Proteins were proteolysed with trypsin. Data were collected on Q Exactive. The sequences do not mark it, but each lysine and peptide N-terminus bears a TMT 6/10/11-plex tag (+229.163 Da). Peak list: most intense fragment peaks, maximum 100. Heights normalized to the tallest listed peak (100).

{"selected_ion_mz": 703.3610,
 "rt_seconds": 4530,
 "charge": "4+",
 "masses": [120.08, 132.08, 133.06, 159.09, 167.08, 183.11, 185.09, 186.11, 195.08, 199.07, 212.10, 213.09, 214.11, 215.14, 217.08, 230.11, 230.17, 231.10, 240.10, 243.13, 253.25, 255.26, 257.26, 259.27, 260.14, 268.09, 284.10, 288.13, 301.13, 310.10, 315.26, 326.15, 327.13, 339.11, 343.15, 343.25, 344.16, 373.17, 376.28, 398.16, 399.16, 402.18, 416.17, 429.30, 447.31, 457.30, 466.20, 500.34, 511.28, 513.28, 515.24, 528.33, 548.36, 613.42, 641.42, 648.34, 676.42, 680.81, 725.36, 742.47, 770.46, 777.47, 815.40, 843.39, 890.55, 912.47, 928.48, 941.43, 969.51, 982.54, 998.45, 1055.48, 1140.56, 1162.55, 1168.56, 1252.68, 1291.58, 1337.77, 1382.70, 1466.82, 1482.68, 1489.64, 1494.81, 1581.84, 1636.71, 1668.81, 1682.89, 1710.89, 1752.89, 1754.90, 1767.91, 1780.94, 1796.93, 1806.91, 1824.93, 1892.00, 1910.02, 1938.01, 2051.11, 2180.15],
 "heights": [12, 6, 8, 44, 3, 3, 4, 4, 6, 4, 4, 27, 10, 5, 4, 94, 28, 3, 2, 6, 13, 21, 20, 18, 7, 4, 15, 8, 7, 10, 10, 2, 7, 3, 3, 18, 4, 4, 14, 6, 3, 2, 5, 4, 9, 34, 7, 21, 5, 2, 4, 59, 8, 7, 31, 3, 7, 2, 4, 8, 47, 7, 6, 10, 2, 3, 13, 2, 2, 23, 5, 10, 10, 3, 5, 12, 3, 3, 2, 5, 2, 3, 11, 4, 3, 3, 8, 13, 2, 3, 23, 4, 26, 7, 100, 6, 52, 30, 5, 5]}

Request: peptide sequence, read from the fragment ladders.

The 4+ precursor ion, m/z 703.3610, has neutral mass 2809.415 Da.

y ladder as read from the C-terminus, with water plus a proton (19.018) as the base:
y1 133.06: +114.04 = N
y2 230.11: +97.05 = P
y3 344.16: +114.05 = N
Gap between the last y ion and the whole peptide (MH+): 2466.26 = residues left unassigned

b series, reading in from the N-terminus, initial value a proton (1.007):
b1 343.25: +342.24 = L/I with the terminal +229.16
b2 457.30: +114.05 = N
b3 528.33: +71.03 = A
b4 641.42: +113.09 = L/I
b5 770.46: +129.04 = E
b7 982.54: +212.08 = a gap that may be D + P (this step gives no order)
b9 1252.68: +270.14 = a gap that may be N + R (this step gives no order)
b11 1494.81: +242.13 = a gap that may be E + L/I (this step gives no order)
b12 1581.84: +87.03 = S
b13 1710.89: +129.05 = E
b14 1767.91: +57.02 = G
b15 1824.93: +57.02 = G
b16 1938.01: +113.08 = L/I
b17 2051.11: +113.10 = L/I
b18 2180.15: +129.04 = E

From b 2180.15, y 344.16 and the neutral mass: 287.12 = a gap that may be T + W (this step gives no order)

Reading, N- to C-terminus: LNALE(212.08 Da)(270.14 Da)(242.13 Da)SEGGLLE(287.12 Da)NPN (unresolved stretches are given as masses). L = Leu or Ile.

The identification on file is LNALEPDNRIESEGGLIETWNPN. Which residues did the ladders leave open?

Gap 212.08 -> PD (212.080)
Gap 270.14 -> NR (270.144)
Gap 242.13 -> IE (242.127)
Gap 287.12 -> TW (287.127)
The whole peptide comes to 2809.409 Da, against 2809.415 measured.

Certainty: 0.99
Peak identities: [(133.06, "y1+"), (230.11, "y2+"), (344.16, "y3+"), (343.25, "b1+"), (457.30, "b2+"), (528.33, "b3+"), (641.42, "b4+"), (770.46, "b5+"), (982.54, "b7+"), (1252.68, "b9+"), (1494.81, "b11+"), (1581.84, "b12+"), (1710.89, "b13+"), (1767.91, "b14+"), (1824.93, "b15+"), (1938.01, "b16+"), (969.51, "b16++"), (2051.11, "b17+"), (2180.15, "b18+"), (212.10, "y2-H2O+"), (213.09, "y2-NH3+"), (326.15, "y3-H2O+"), (327.13, "y3-NH3+"), (1168.56, "y21-H2O++"), (1806.91, "b15-H2O+"), (315.26, "a1+"), (429.30, "a2+"), (500.34, "a3+"), (613.42, "a4+"), (742.47, "a5+"), (1466.82, "a11+"), (1682.89, "a13+"), (1796.93, "a15+"), (1910.02, "a16+"), (199.07, "internal ES-H2O"), (215.14, "internal LE-CO"), (217.08, "internal ES"), (231.10, "internal ET"), (243.13, "internal LE"), (260.14, "internal TW-CO"), (288.13, "internal TW"), (301.13, "internal WN"), (402.18, "internal TWN"), (513.28, "internal NRIE"), (725.36, "internal PDNRIE"), (159.09, "immonium W"), (230.17, "intact tag")]